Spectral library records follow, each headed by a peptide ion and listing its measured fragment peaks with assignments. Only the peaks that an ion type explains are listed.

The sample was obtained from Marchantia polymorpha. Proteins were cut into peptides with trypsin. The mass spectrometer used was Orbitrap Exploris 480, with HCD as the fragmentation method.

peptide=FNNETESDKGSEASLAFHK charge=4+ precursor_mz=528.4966
<peaks>
#1 120.081 ... 1000 <Imm-F>
#2 129.102 ... 161 <y1-H2O>
#3 130.086 ... 39 <y1-NH3>
#4 147.113 ... 90 <y1>
#5 245.091 ... 68 <b2-NH3>
#6 262.118 ... 112 <b2>
#7 266.161 ... 68 <y2-H2O>
#8 284.171 ... 152 <y2>
#9 351.699 ... 37 <y6++>
#10 356.170 ... 56 <internal-AFH>
#11 431.239 ... 99 <y3>
#12 502.277 ... 233 <y4>
#13 615.360 ... 82 <y5>
#14 688.843 ... 51 <y13++>
#15 702.392 ... 109 <y6>
#16 753.366 ... 56 <y14++>
#17 773.432 ... 49 <y7>
#18 803.887 ... 77 <y15++>
#19 1046.524 ... 61 <y10>
</peaks>
Confidence: 0.99

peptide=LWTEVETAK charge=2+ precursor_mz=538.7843
<peaks>
#1 129.102 ... 162 <y1-H2O>
#2 130.086 ... 102 <y1-NH3>
#3 147.113 ... 194 <y1>
#4 155.081 ... 42 <internal-TA-H2O>
#5 159.091 ... 319 <Imm-W>
#6 173.092 ... 46 <internal-TA>
#7 213.087 ... 65 <internal-TE-H2O>
#8 218.150 ... 101 <y2>
#9 229.118 ... 66 <internal-EV>
#10 231.097 ... 167 <internal-TE>
#11 272.175 ... 492 <a2>
#12 300.171 ... 190 <b2>
#13 319.197 ... 260 <y3>
#14 330.165 ... 120 <y6-NH3++>
#15 430.228 ... 80 <y4-H2O>
#16 448.240 ... 175 <y4>
#17 459.208 ... 76 <internal-TEVE>
#18 473.728 ... 45 <y8-NH3++>
#19 547.307 ... 212 <y5>
#20 676.350 ... 178 <y6>
#21 759.387 ... 80 <y7-H2O>
#22 777.397 ... 1000 <y7>
#23 945.468 ... 60 <y8-H2O>
#24 963.476 ... 187 <y8>
</peaks>
Confidence: 0.99